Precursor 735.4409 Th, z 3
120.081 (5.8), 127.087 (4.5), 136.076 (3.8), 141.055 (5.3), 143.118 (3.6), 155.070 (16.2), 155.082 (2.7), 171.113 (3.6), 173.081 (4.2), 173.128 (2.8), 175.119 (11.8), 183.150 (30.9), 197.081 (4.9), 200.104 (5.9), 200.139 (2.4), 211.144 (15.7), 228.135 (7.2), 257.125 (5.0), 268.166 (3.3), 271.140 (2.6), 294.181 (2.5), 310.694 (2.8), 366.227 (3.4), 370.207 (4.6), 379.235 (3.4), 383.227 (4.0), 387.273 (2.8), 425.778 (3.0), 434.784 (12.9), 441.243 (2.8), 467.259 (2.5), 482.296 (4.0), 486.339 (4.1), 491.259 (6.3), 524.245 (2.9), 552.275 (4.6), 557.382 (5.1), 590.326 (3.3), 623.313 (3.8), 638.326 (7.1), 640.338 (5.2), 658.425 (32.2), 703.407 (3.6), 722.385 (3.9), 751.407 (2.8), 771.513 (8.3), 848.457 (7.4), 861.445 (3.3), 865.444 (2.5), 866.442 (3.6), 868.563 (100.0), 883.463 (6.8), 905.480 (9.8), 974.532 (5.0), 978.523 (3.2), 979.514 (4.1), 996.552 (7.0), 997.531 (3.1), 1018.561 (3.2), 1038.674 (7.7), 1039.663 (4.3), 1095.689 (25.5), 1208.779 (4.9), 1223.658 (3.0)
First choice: AQGLGNVVSGLIGGLPITAVIVR, probability 0.99
Mods: none | Elemental formula: C99H174N28O28 | Backbone bonds with an ion: 16 of 22 | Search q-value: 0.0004 | Order not shown by the fragments: A1-Q2, G5-V7, V8-G10, I21-V22
Matched peaks: y(8) at 868.563 | y(6) at 658.425 | int LP-CO at 183.150 | y(11) at 1095.689 | int LP at 211.144 | y(8)(2+) at 434.784 | y(1) at 175.119 | y(7) at 771.513 | y(10) at 1038.674 | int GLG at 228.135 | b(11) at 996.552 | b(10) at 883.463 | b(2) at 200.104 | b(7) at 640.338 | y(5) at 557.382 | b(3) at 257.125 | y(12) at 1208.779 | b(4) at 370.207 | y(4) at 486.339 | b(11)-NH3 at 979.514 | int PITA at 383.227 | int PITAV at 482.296 | b(8)-NH3 at 722.385 | b(7)-NH3 at 623.313 | int GL-CO at 143.118 | b(10)-NH3 at 866.442 | int GL at 171.113 | int GLP at 268.166 | b(11)-H2O at 978.523 | b(14) at 1223.658 | y(8)-H2O(2+) at 425.778 | b(6)-NH3 at 524.245 | y(3) at 387.273 | int GNV at 271.140 | b(10)-H2O at 865.444
Probably mixed in: DGVPLLHEIPLIGPLFGGTTR, charge 3, m/z 734.75; its peaks: y(5) at 491.259 | y(6) at 638.326 | y(7) at 751.407 | b(8) at 861.445 | y(9) at 905.480 | b(9) at 974.532

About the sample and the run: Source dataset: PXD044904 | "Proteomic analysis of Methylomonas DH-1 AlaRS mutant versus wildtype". The sample under study is from Methylomonas sp. Recorded for this sample: strain: DH-1; material: cells; medium: nitrate mineral salts medium with 20% methane. Digestion was done with trypsin. Fragmentation by HCD; spectra measured on Q Exactive Plus.